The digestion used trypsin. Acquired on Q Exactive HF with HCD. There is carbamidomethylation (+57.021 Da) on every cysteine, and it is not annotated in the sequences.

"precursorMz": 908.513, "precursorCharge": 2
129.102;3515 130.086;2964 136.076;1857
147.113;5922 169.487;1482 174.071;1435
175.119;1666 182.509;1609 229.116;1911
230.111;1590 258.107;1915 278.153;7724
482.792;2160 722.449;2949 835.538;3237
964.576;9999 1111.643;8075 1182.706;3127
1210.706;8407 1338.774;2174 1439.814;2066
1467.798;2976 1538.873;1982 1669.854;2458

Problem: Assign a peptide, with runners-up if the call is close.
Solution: RLPLEILEFVQEAMK
Certainty: 99%

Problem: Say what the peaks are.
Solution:
m/z 147.113: y1
m/z 278.153: y2
m/z 722.449: b6
m/z 835.538: b7
m/z 964.576: b8
m/z 482.792: b8²⁺
m/z 1111.643: b9
m/z 1210.706: b10
m/z 1338.774: b11
m/z 1467.798: b12
m/z 1538.873: b13
m/z 129.102: y1-H2O
m/z 130.086: y1-NH3
m/z 1439.814: a12
m/z 230.111: int QE-CO
m/z 258.107: int QE